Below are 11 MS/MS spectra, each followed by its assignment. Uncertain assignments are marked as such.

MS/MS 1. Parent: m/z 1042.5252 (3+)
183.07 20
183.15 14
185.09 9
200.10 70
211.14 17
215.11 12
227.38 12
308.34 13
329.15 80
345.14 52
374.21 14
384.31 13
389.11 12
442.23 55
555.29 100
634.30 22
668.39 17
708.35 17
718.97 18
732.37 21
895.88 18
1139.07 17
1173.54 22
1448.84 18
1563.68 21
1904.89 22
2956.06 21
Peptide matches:
#1 AQELLLILDEYWQNHPELHDIPIYY - 0.60
Observed mass: 3124.554 Da
Peak assignments:
345.14 y2
200.10 b2
329.15 b3
442.23 b4
668.39 b6
183.07 b2-NH3
183.15 int IP-CO
211.14 int IP
374.21 int PIY

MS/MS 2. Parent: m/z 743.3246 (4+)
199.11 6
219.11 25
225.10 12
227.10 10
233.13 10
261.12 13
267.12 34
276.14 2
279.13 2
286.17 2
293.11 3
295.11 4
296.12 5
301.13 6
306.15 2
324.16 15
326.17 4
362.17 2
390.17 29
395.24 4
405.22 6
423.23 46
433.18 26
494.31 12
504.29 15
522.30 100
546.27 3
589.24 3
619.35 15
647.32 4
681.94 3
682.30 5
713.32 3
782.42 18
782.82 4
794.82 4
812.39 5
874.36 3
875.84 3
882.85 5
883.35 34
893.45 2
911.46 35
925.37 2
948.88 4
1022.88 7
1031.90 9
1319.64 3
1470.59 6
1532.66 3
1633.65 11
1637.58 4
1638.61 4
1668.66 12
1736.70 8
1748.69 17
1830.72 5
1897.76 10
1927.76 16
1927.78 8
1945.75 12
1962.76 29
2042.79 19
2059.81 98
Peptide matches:
#1 HSVVVPYEPPEVGSDCTTIHYNYM(+15.99)CN - 0.90
Mods: oxidation on M24
Precursor mass error: +0.8 ppm
Protein: Cellular tumor antigen p53 (TP53, P04637)
Protein positions: 214-239
Observed mass: 2969.269 Da
Cleavage: one end was not made by the enzyme
Order taken from the database: H1-S2, P10-V12, G13-N26
Peak assignments:
1637.58 y14
1962.76 y17
2059.81 y18
225.10 b2
324.16 b3
423.23 b4
522.30 b5
619.35 b6
782.42 b7
911.46 b8
2042.79 y18-NH3
306.15 b3-H2O
405.22 b4-H2O
504.29 b5-H2O
893.45 b8-H2O
395.24 a4
494.31 a5
199.11 int EP-CO
227.10 int EP
233.13 int PY-CO
261.12 int PY
286.17 int SVV
293.11 int YE
301.13 int HY
326.17 int PEV
390.17 int PYE

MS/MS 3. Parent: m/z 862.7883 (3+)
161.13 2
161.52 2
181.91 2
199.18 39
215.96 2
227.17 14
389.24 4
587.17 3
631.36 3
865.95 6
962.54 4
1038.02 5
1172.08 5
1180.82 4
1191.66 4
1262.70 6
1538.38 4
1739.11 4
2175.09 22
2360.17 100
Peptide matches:
#1 LIGQTEVDIMSHATQAIFEILEK - 0.90
Mods: none
Precursor mass error: +0.8 ppm
Protein: Bifunctional phosphoribosylaminoimidazole carboxylase/phosphoribosylaminoimidazole succinocarboxamide synthetase (PAICS, P22234)
Protein positions: 156-178
Observed mass: 2585.343 Da
Cleavage: one end was not made by the enzyme
Order taken from the database: G3-Q4, T5-D8, I9-H12, T14-F18, E19-I20, L21-K23
Peak assignments:
389.24 y3
631.36 y5
1191.66 y10
1262.70 y11
865.95 y15++
2175.09 y19
2360.17 y21
227.17 b2
1172.08 y21-NH3++
199.18 a2

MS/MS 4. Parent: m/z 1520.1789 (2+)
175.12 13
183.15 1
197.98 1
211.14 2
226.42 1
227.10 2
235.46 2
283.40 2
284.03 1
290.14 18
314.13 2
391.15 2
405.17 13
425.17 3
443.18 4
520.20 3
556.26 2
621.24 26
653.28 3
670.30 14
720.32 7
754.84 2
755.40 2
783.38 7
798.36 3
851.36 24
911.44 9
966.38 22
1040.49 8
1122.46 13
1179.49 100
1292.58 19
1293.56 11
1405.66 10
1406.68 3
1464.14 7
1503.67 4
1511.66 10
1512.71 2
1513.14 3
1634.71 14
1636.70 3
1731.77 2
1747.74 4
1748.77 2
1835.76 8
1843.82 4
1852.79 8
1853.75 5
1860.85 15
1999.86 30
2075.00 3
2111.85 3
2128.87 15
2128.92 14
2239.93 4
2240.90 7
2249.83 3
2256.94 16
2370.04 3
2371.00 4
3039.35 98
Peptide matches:
#1 LPESENLQEFW(+31.99)DNLIGGVDMVTDDDR - 0.90
Mods: dioxidation on W11
Precursor mass error: -0.6 ppm
Protein: Fatty acid synthase (FASN, P49327)
Protein positions: 13-38
Observed mass: 3038.343 Da
Order taken from the database: L1-P2, E3-E5, W11-N13, G17-V18
Peak assignments:
175.12 y1
290.14 y2
405.17 y3
520.20 y4
621.24 y5
720.32 y6
851.36 y7
966.38 y8
1122.46 y10
1179.49 y11
1292.58 y12
1405.66 y13
1852.79 y16
1999.86 y17
2128.92 y18
2256.94 y19
2370.04 y20
211.14 b2
556.26 b5
670.30 b6
783.38 b7
911.44 b8
1040.49 b9
1634.71 b13
1747.74 b14
1860.85 b15
1835.76 y16-NH3
2111.85 y18-NH3
2239.93 y19-NH3
653.28 b6-NH3
1843.82 b15-NH3
183.15 a2
1511.66 parent-NH3++
3039.35 parent
227.10 int PE
314.13 int PES
443.18 int PESE

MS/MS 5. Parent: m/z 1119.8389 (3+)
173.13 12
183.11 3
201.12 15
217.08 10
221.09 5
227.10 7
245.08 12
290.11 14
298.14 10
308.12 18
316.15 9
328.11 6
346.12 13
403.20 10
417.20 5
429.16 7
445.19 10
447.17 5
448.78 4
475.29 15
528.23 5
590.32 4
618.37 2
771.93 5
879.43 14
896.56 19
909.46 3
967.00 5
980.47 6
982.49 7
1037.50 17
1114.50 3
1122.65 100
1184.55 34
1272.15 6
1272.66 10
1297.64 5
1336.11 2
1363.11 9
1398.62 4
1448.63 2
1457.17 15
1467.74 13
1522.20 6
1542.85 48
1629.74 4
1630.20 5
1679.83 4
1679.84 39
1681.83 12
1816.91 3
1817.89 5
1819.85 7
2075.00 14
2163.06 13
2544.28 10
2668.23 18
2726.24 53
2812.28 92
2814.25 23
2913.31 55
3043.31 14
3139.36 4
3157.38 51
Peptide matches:
#1 VTDETSGCSLTCAQFHPD(-18.01)GLIFGTGTM(+15.99)DSQIK - 0.10
#2 VTDETSGCS(-18.01)LTCAQFHPDGLIFGTGTM(+15.99)DSQIK - 0.05
#3 VTDETSGCSLT(-18.01)CAQFHPDGLIFGTGTM(+15.99)DSQIK - 0.05
#4 VTDETSGCSLTCAQFHPDGLIFGT(-18.01)GTM(+15.99)DSQIK - 0.05
Observed mass: 3356.495 Da
Peak assignments (best match):
475.29 y4
590.32 y5
2668.23 y25
1363.11 y26++
2812.28 y27
2913.31 y28
1457.17 y28++
3157.38 y30
1629.74 y31++
201.12 b2
316.15 b3
445.19 b4
3139.36 y30-H2O
183.11 b2-H2O
298.14 b3-H2O
528.23 b5-H2O
173.13 a2
417.20 a4
328.11 int TDE-H2O
346.12 int TDE
447.17 int TDET

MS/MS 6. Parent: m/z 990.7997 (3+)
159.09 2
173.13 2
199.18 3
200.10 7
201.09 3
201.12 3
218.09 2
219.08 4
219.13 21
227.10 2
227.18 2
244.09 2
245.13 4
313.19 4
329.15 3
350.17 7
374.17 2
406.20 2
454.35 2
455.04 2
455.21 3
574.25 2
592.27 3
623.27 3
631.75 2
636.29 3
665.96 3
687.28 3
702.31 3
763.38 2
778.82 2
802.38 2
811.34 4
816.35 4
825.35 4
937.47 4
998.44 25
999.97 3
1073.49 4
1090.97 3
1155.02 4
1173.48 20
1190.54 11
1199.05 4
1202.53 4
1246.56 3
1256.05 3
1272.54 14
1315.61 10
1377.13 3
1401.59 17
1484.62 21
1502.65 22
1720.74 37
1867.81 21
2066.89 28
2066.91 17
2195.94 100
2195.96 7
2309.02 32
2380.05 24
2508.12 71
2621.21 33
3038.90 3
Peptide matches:
#1 PEEVHHGEEEVETFAFQAEIAQLMSL - 0.98
Mods: none
Precursor mass error: +0.7 ppm
Protein: Heat shock protein HSP 90-beta (HSP90AB1, P08238)
Protein positions: 2-27
Observed mass: 2969.377 Da
Cleavage: one end was not made by the enzyme
Order taken from the database: P1-E2, E3-V4, H6-E10, S25-L26
Peak assignments:
219.13 y2
350.17 y3
227.10 b2
455.21 b4
592.27 b5
1173.48 b10
1272.54 b11
1401.59 b12
1502.65 b13
825.35 b14++
1720.74 b15
1867.81 b16
998.44 b17++
2066.91 b18
2195.96 b19
2309.02 b20
1155.02 b20++
2380.05 b21
1190.54 b21++
2508.12 b22
2621.21 b23
201.12 y2-H2O
574.25 b5-H2O
1484.62 b13-H2O
816.35 b14-H2O++
200.10 int QA
201.09 int AE
219.08 int MS
245.13 int LM
313.19 int IAQ
329.15 int QAE

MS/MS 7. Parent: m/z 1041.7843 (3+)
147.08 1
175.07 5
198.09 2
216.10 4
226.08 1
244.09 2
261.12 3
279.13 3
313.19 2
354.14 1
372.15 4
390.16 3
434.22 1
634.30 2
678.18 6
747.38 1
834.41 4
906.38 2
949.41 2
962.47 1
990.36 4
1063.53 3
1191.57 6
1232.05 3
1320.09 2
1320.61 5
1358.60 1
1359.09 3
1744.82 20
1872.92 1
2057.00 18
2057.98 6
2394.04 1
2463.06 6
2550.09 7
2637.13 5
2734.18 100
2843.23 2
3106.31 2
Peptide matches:
#1 SSSQPSSCCS(-18.01)DP(+15.99)SKPGGNVEGATQSLAEQMR - 0.20
#2 SSSQP(+15.99)SSCCS(-18.01)DPSKPGGNVEGATQSLAEQMR - 0.15
Observed mass: 3122.331 Da
Peak assignments (best match):
434.22 y3
634.30 y5
747.38 y6
834.41 y7
962.47 y8
1063.53 y9
1191.57 y11
1320.61 y12
1744.82 y17
1872.92 y18
2463.06 y24
1232.05 y24++
2550.09 y25
2637.13 y26
2734.18 y27
175.07 b2
390.16 b4
1358.60 y27-H2O++
1359.09 y27-NH3++
244.09 b3-H2O
372.15 b4-H2O
147.08 a2
198.09 int SQ-H2O
216.10 int SQ
313.19 int SKP

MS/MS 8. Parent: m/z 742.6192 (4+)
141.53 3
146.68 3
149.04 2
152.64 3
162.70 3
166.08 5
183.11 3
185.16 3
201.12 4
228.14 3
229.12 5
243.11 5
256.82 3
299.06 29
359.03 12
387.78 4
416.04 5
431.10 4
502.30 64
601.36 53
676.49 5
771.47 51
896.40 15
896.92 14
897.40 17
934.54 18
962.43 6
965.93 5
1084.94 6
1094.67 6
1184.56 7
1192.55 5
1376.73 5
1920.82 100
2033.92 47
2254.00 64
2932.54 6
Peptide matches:
#1 LDVTIEPSEEPLFPADELYGIVGANLK with a calcium ion in place of two protons (+37.947 Da) (unlocalised) - 0.40
Observed mass: 2966.448 Da
Peak assignments:
502.30 y5
601.36 y6
771.47 y8
934.54 y9
229.12 b2
1920.82 b17
2033.92 b18
2254.00 b20
201.12 a2
243.11 int GAN

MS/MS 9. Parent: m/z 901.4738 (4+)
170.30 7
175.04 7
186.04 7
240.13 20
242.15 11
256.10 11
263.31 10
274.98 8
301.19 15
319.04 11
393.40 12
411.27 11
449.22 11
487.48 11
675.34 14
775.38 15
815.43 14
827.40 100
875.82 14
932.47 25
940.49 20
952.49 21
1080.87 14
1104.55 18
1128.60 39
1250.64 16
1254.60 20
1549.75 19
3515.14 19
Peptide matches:
#1 EKPLYTAEPVTLEDLQLLADLFYLPYEHGPK - 0.90
Mods: none
Precursor mass error: +1.8 ppm
Protein: Protein O-GlcNAcase (OGA, O60502)
Protein positions: 544-574
Observed mass: 3601.866 Da
Cleavage: one end was not made by the enzyme
Order taken from the database: E1-E8, P9-V10, T11-L15, Q16-L18, A19-L21, F22-Y23, P25-H28, G29-K31
Peak assignments:
301.19 y3
827.40 y7
940.49 y8
1250.64 y10
1549.75 y13
775.38 y13++
952.49 y16++
932.47 b8
1128.60 b10
240.13 b2-H2O
242.15 int LQ

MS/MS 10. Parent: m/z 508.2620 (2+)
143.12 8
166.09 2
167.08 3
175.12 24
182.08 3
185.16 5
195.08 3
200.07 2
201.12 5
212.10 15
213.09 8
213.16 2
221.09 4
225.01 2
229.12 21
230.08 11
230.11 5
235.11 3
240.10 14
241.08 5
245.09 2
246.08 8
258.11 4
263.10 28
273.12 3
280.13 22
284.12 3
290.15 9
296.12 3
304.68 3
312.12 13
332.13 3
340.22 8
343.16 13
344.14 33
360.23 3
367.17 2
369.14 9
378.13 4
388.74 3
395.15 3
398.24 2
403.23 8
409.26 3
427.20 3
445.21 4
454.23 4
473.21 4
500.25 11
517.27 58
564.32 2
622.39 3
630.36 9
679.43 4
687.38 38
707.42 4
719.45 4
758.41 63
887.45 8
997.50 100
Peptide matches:
#1 QEAGINLDR - 0.99
Mods: none
Precursor mass error: +0.0 ppm
Protein: Bifunctional ligase/repressor BirA (birA, P06709)
Protein positions: 227-235
Observed mass: 1014.509 Da
Cleavage: one end was not made by the enzyme
Order taken from the database: none
Peak assignments:
175.12 y1
290.15 y2
403.23 y3
517.27 y4
630.36 y5
687.38 y6
758.41 y7
887.45 y8
258.11 b2
273.12 y2-NH3
500.25 y4-NH3
240.10 b2-H2O
241.08 b2-NH3
312.12 b3-NH3
369.14 b4-NH3
230.11 a2
201.12 int LD-CO
229.12 int LD
343.16 int NLD
398.24 int GINL

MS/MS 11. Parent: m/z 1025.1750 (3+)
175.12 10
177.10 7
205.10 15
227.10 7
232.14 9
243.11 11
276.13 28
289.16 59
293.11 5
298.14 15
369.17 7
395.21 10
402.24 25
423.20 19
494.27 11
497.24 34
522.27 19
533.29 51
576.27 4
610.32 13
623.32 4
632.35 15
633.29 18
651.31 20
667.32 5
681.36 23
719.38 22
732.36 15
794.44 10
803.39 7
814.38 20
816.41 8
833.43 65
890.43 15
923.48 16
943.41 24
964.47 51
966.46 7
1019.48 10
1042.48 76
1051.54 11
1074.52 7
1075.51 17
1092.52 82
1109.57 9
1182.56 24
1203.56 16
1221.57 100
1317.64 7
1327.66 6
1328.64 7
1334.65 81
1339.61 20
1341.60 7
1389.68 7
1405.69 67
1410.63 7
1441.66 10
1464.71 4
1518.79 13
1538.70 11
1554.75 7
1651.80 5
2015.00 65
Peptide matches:
#1 GFAFVEYEVP(+15.99)EAAQLALEQMNSVMLGGR via the M+1 peak - 0.90
Mods: oxidation on P10
Protein: Poly(U)-binding-splicing factor PUF60 (PUF60, Q9UHX1)
Protein positions: 171-198
Observed mass: 3072.503 Da (M+1 peak)
Order taken from the database: G1-F2, P10-L15
Peak assignments:
175.12 y1
232.14 y2
289.16 y3
402.24 y4
533.29 y5
632.35 y6
719.38 y7
833.43 y8
964.47 y9
1092.52 y10
1221.57 y11
1334.65 y12
1405.69 y13
205.10 b2
276.13 b3
423.20 b4
522.27 b5
651.31 b6
814.38 b7
943.41 b8
1042.48 b9
816.41 y8-NH3
1074.52 y10-H2O
1203.56 y11-H2O
177.10 a2
395.21 a4
494.27 a5
623.32 a6
293.11 int EY
1075.51 y10-H2O isotope

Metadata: Sample source (organism): Homo sapiens. Cleaved with trypsin. Tandem mass spectra were obtained on Q Exactive. Fragment peaks have been charge-reduced to 1+ wherever their charge could be determined.